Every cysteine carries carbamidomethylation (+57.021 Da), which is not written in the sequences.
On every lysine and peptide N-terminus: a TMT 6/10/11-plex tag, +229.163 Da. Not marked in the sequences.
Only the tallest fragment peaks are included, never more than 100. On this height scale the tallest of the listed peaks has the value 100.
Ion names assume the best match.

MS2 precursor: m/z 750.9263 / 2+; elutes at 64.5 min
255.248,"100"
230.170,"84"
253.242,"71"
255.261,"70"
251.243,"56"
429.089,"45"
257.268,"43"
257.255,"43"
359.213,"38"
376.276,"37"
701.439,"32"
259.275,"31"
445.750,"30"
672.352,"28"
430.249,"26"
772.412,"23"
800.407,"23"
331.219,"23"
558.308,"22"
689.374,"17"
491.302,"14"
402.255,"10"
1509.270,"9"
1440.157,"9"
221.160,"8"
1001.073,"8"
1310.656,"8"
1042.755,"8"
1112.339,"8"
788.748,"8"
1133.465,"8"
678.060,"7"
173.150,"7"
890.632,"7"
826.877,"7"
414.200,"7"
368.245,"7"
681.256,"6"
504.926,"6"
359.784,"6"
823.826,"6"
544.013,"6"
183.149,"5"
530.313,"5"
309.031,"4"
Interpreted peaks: tag ion at 230.170; a(1) at 331.219; b(1) at 359.213; y(1) at 376.276; a(2) at 402.255; b(2) at 430.249; y(2) at 491.302; a(3) at 530.313; b(3) at 558.308; b(4) at 672.352; y(4) at 701.439; a(5) at 772.412; b(5) at 800.407
ID: EAQNQPIDK [very high]
PTMs: only the fixed ones | Theoretical neutral mass: 1499.8350 Da | Matched intensity: 36% | Neutral mass: 1499.838 Da

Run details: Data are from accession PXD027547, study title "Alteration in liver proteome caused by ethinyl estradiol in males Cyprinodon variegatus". Biological source: Cyprinodon variegatus. Conditions of this sample: run type: fraction series; material: liver; sex: male; TMT mix: 5 ethinyl estradiol 100 ng/L pools and 5 solvent control (DMSO) pools; time: 7 days exposure. The digest was prepared with trypsin. MS instrument: LTQ Orbitrap Elite.